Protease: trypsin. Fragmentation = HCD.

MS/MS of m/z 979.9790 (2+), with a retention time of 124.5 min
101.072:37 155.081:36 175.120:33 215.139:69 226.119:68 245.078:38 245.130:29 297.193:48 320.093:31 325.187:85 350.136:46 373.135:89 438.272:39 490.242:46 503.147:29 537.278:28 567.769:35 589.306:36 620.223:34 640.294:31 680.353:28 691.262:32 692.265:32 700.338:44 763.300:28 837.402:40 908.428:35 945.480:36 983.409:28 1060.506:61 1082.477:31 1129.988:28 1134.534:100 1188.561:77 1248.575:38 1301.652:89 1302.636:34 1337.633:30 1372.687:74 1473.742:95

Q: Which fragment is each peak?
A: y12 1473.74; b3 373.14; y10 1301.65; y9 1188.56; y11 1372.69; y8 1060.51; y3 490.24; b2 245.08; imm. Q 101.07; y4 589.31; y7 945.48; y1 175.12; b6-H2O 640.29

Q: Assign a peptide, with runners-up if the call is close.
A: DEQLTALQDQLDVWER
Confidence in the match: near certain

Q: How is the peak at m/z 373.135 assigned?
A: Assignment for m/z 373.135: b3, i.e. the first 3 residues (DEQ), charge 1+.